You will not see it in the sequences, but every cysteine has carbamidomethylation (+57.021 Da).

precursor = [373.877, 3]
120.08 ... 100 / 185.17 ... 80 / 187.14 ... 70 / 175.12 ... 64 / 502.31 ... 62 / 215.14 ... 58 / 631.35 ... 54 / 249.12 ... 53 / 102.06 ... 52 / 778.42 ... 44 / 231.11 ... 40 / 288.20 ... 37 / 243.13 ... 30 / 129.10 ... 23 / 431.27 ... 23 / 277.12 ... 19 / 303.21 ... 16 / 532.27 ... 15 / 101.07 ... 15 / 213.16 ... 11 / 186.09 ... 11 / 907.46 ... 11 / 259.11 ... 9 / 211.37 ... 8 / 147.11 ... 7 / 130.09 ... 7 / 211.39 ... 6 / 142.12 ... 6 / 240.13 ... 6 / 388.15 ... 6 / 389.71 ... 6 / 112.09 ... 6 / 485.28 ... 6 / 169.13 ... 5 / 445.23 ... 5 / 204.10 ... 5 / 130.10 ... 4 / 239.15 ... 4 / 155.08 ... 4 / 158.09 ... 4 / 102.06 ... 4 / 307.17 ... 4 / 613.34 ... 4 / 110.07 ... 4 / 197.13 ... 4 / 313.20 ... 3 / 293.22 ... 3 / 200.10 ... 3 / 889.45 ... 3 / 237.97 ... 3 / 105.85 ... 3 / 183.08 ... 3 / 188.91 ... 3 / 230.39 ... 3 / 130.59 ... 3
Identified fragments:
y1: 175.12
y2: 303.21
y3: 431.27
y4: 502.31
y5: 631.35
y6: 778.42
y6²⁺: 389.71
y7: 907.46
b2: 213.16
y1-NH3: 158.09
y4-NH3: 485.28
y5-H2O: 613.34
y5-H2O²⁺: 307.17
y7-H2O: 889.45
y7-H2O²⁺: 445.23
a2: 185.17
internal AQ: 200.10
internal LE-CO: 215.14
internal LE: 243.13
internal EF-CO: 249.12
internal EF-H2O: 259.11
internal EF: 277.12
imm Q: 101.07
imm E: 102.06
imm R-NH3: 112.09
imm F: 120.08
Proposed sequence: VLEFEAQKR 0.99
Modifications: none
Intensity explained: 71%
Bond coverage: 7 of 8
Source protein: 3-hydroxyacyl-[acyl-carrier-protein] dehydratase FabZ (fabZ, Q0KA27)
Organism: Cupriavidus necator

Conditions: The sample was obtained from Cupriavidus necator H16. Promoter pull-down assays with crude protein extracts of a Ralstonia eutropha (Cupriavidus necator) H16-derived PHA copolymer-producing strain were used to find putative transcriptional regulators of the phasin gene phaP1 and the depolymerase genes phaZ3 and phaZ5. Extracts came from the growth phase (24 h, basal PHA) and the PHA-accumulation phase (72 h) on canola oil. Recorded for this sample: strain: Re2058/pCB113 (derived from H16); material: promoter pull-down eluate from crude protein extract; medium: mineral salts medium with canola oil and urea; treatment: promoter DNA pull-down. Digestion enzyme: trypsin. Spectra from Q Exactive HF. The software merged each recognised isotope cluster into one peak at charge 1.